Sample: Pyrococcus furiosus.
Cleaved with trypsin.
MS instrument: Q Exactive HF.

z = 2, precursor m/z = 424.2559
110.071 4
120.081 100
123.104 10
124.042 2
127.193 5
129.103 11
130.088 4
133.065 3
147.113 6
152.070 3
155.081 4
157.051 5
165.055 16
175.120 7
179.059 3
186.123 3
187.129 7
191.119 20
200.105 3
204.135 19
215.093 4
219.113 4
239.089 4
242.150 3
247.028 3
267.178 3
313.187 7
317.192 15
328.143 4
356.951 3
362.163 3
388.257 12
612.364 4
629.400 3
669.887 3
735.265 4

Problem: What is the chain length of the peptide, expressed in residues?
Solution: 8 residues long.

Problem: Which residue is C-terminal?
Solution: K, that is, lysine.

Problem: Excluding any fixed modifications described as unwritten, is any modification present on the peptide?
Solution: No.

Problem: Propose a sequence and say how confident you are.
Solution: FAQLALGK
Assignment confidence: 95%

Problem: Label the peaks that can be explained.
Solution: imm F at 120.08; y1-H2O at 129.10; y1-NH3 at 130.09; y1 at 147.11; y2-H2O at 186.12; a2 at 191.12; AQ internal at 200.11; y2 at 204.14; b2 at 219.11; QL internal at 242.15; AQL internal at 313.19; y4 at 388.26; y6 at 629.40

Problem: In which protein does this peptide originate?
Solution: Protein-export membrane protein SecD (secD, Q8U4B4), residues 154 to 161.

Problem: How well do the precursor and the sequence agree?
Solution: Against the calculated m/z of 424.2554, the error is +1.1 ppm.